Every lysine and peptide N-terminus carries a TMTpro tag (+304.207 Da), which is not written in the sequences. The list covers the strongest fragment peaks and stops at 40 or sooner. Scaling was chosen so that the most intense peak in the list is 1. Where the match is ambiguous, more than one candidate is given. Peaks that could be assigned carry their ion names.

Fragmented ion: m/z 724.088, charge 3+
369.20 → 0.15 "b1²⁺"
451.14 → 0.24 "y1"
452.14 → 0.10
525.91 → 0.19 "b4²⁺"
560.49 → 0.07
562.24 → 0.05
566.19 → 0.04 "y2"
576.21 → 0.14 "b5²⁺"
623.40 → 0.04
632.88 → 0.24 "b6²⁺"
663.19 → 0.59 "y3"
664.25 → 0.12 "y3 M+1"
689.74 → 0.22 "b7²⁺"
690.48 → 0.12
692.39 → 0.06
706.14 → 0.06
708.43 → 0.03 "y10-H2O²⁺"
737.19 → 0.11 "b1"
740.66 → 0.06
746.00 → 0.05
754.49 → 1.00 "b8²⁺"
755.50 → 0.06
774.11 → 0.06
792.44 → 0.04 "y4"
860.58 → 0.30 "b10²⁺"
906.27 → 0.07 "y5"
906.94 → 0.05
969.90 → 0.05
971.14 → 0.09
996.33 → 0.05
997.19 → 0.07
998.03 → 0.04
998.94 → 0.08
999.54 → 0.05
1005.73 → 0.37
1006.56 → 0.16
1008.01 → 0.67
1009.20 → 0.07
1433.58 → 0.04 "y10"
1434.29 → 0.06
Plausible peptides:
  KPSETLNEPDK, confident, 99%
Modifications: only the fixed ones
Chemical formula: C77[13C]21H163N17[15N]6O30
Calculated monoisotopic mass: 2169.2463 Da
Explained intensity: 58%
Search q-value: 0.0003
Order not fixed by the main ion series: P2-E4

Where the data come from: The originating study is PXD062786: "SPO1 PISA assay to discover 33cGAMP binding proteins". The sample was sourced from Bacillus phage SPO1. Recorded for this sample: material: phage-infected cell lysate; extract: soluble protein after heat treatment (PISA); multiplexed conditions: buffer control, 3′3′-cGAMP 200 µM, 3′3′-cGG 200 µM; heat gradient 48–58 °C. Enzyme: trypsin. The mass spectrometer used was Orbitrap Eclipse, with CID as the fragmentation method. The fragment scans are low resolution (about ±0.5 m/z).